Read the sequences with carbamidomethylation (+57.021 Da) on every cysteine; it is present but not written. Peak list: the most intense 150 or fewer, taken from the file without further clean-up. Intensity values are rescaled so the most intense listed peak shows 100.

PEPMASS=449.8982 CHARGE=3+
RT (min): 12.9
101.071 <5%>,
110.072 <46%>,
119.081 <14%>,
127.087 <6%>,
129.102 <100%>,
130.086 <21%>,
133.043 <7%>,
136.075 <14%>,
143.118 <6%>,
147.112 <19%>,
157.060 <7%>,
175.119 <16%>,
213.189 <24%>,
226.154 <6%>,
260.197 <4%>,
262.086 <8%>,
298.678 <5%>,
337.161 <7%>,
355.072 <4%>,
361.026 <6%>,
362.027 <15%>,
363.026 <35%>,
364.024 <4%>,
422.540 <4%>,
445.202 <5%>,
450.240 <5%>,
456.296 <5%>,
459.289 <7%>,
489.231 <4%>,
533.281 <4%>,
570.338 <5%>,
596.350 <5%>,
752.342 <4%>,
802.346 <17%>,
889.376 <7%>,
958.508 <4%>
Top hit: KTCYAQHAQIK (high, 99%)
Modified residues: only the fixed ones; Elemental formula: C58H94N18O17S; Calculated mass: 1346.6765 Da; Precursor mass error: -2.8 ppm; Intensity explained: 55%; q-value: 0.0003; Order not shown by the fragments: K1-C3, Y4-Q6, A8-Q9
Annotation: 101.07 (imm(Q)); 110.07 (imm(H)); 129.10 (y1-H2O); 130.09 (y1-NH3); 133.04 (imm(C(cam))); 136.08 (imm(Y)); 147.11 (y1); 260.20 (y2); 298.68 (y5^2+); 337.16 (int. AQH); 445.20 (b7^2+); 459.29 (y4); 596.35 (y5); 752.34 (b6); 958.51 (y8)

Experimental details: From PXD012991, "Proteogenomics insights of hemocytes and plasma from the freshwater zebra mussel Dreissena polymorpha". Organism: Dreissena polymorpha. The protease used was trypsin. The spectra were recorded on Q Exactive.